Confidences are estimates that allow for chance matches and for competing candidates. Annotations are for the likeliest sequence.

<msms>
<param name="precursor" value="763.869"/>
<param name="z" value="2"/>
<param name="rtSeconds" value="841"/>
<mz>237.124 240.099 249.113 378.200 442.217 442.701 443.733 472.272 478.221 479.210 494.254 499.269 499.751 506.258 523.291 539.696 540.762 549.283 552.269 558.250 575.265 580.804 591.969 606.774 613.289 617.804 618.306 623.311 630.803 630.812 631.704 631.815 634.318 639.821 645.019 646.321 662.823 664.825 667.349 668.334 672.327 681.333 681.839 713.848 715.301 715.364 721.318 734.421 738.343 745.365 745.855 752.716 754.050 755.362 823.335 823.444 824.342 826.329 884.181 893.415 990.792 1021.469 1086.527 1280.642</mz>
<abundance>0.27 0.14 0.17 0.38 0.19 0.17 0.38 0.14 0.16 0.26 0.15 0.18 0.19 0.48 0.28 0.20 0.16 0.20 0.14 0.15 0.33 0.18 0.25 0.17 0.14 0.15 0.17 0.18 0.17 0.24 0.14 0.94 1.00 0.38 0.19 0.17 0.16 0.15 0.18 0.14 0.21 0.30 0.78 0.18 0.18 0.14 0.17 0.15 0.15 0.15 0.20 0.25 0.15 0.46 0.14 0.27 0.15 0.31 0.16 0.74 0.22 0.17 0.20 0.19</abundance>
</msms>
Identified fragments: 478.221 [y4] | 1021.469 [y8] | 575.265 [y9++ +Q] | 631.815 [y10++ +L] | 378.200 [b3 +TYL] | 506.258 [b4 +Q] | 634.318 [b5 +Q] | 893.415 [b7 +QM] | 639.821 [b10++ +RQT] | 630.812 [b10-H2O++] | 681.333 [b11-H2O++] | 237.124 [a2] | 755.362 [parent-NH3++]
First choice: TYLQQQMRQTTE [high]
Calculated mass: 1525.7195 Da
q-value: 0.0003
Species: Mus musculus
Observed mass: 1525.723 Da

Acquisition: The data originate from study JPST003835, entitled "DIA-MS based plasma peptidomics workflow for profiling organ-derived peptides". Taxonomy: Mus musculus. Enzyme field: none; sample not digested. Mass spectrometer: timsTOF HT.